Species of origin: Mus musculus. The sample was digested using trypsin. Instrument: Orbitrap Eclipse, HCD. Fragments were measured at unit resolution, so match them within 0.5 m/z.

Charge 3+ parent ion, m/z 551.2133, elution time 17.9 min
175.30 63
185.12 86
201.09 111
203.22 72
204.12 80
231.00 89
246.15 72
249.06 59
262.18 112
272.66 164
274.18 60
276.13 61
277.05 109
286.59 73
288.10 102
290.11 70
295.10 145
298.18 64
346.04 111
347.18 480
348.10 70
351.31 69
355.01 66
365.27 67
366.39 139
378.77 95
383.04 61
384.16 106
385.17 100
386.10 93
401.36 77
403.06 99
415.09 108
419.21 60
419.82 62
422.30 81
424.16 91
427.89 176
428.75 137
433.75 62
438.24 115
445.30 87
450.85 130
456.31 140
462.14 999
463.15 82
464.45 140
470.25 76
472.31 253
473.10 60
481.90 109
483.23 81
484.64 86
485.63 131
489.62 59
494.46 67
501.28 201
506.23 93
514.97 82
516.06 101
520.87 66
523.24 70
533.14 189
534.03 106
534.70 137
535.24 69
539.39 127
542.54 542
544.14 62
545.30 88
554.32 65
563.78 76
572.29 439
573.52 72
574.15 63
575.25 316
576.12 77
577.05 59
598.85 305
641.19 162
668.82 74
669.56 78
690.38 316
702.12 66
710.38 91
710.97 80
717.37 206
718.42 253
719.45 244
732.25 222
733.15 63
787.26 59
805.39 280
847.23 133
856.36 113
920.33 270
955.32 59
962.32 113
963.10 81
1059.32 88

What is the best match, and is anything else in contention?
DGRGDAC[Carbamidomethyl]DDDIDGDR 99%

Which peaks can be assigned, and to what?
{"286.59": "b6++", "290.11": "y2", "347.18": "y3", "424.16": "b8++", "462.14": "y4", "463.15": "y4 isotope", "481.90": "b9++", "483.23": "b5-H2O", "501.28": "b5", "539.39": "b10++", "545.30": "p-H2O+++", "554.32": "b6-H2O", "572.29": "b6", "575.25": "y5", "576.12": "y5 isotope", "690.38": "y6", "732.25": "b7", "733.15": "b7 isotope", "805.39": "y7", "847.23": "b8", "920.33": "y8", "962.32": "b9", "1059.32": "b10-H2O"}

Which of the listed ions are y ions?
y2, y3, y4, y5, y6, y7 and y8.

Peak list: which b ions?
b5, b6, b7, b8, b9 and b10.

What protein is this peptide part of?
Cartilage oligomeric matrix protein (Comp, Q9R0G6), residues 363 to 377; it is shared, with other genes numbering 1.